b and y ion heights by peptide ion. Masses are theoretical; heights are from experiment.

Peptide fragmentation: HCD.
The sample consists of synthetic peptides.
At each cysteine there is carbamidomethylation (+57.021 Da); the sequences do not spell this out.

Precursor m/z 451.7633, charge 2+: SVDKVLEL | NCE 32
[132.102, 1000] [y1]
[187.108, 530] [b2]
[261.145, 110] [y2]
[302.135, 90] [b3]
[374.229, 60] [y3]
[430.230, 180] [b4]
[473.297, 30] [y4]
[529.298, 550] [b5]
[601.392, 100] [y5]
[642.382, 310] [b6]
[716.419, 630] [y6]
[771.425, 120] [b7]

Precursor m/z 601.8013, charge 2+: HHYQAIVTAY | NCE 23
[182.081, 457] [y1]
[253.118, 600] [y2]
[275.125, 57] [b2]
[319.146, 57] [b5^2]
[354.166, 457] [y3]
[375.688, 400] [b6^2]
[425.222, 628] [b7^2]
[453.234, 257] [y4]
[475.746, 1000] [b8^2]
[511.264, 314] [b9^2]
[566.247, 57] [b4]
[637.284, 200] [b5]
[750.368, 571] [b6]
[849.437, 743] [b7]
[950.484, 286] [b8]
[1021.521, 171] [b9]

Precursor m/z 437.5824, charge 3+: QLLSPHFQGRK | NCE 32
[147.113, 90] [y1]
[242.150, 30] [b2]
[318.185, 80] [y5^2]
[360.235, 90] [y3]
[386.714, 1000] [y6^2]
[435.241, 920] [y7^2]
[478.757, 360] [y8^2]
[488.294, 380] [y4]
[535.299, 190] [y9^2]
[591.841, 20] [y10^2]
[635.362, 850] [y5]
[772.421, 240] [y6]
[869.474, 150] [y7]
[956.506, 20] [y8]

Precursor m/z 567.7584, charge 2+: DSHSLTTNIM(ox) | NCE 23
[166.053, 1000] [y1]
[279.137, 350] [y2]
[340.125, 20] [b3]
[393.180, 70] [y3]
[427.157, 30] [b4]
[428.693, 70] [b8^2]
[485.235, 100] [b9^2]
[494.228, 70] [y4]
[540.241, 80] [b5]
[595.276, 40] [y5]
[641.289, 120] [b6]
[742.337, 60] [b7]
[856.380, 450] [b8]
[969.464, 770] [b9]

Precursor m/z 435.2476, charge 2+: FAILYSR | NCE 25
[175.119, 20] [y1]
[219.113, 560] [b2]
[262.151, 50] [y2]
[326.195, 90] [y5^2]
[332.197, 170] [b3]
[425.214, 510] [y3]
[445.281, 10] [b4]
[538.298, 840] [y4]
[651.382, 1000] [y5]
[722.420, 320] [y6]

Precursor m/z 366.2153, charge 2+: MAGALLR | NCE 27
[175.119, 90] [y1]
[203.085, 150] [b2]
[260.106, 50] [b3]
[288.203, 40] [y2]
[401.287, 80] [y3]
[472.324, 60] [y4]
[529.346, 1000] [y5]
[600.383, 900] [y6]